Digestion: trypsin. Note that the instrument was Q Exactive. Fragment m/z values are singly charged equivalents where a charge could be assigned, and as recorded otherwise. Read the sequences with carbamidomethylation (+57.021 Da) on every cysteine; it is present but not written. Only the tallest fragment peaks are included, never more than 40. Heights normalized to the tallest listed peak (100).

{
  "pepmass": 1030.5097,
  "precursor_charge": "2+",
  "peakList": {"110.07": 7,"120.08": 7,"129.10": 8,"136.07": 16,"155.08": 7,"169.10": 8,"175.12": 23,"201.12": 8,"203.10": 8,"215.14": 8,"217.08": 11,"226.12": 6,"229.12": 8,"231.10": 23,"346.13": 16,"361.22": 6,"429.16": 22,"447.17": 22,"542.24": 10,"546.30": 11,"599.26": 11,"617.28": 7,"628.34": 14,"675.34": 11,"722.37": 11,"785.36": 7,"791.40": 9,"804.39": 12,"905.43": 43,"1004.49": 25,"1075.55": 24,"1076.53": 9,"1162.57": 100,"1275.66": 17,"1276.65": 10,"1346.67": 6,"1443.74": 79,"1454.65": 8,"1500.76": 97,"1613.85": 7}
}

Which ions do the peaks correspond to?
{"175.12": "y1", "361.22": "y3", "546.30": "y6", "675.34": "y7", "804.39": "y8", "905.43": "y9", "1004.49": "y10", "1075.55": "y11", "1162.57": "y12", "1275.66": "y13", "1346.67": "y14", "1443.74": "y15", "722.37": "y15++", "1500.76": "y16", "1613.85": "y17", "231.10": "b2", "346.13": "b3", "447.17": "b4", "617.28": "b6", "785.36": "b8", "429.16": "b4-H2O", "542.24": "b5-H2O", "599.26": "b6-H2O", "203.10": "a2", "155.08": "internal GP", "169.10": "internal PA", "201.12": "internal LS", "215.14": "internal TL", "217.08": "internal DT", "226.12": "internal GPA"}

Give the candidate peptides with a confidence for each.
TEDTLGPALSAVTEEGGASVR (prob. 99%)

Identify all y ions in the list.
y1, y3, y6, y7, y8, y9, y10, y11, y12, y13, y14, y15, y16 and y17.

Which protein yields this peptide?
Collagen alpha-2(XI) chain isoform X1 (col11a2, A0AB32T5W0), residues 644 to 664.

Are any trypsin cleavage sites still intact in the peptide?
Zero.

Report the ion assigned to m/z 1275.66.
m/z 1275.66 represents y13, namely the last 13 residues (LSAVTEEGGASVR), charge 1+.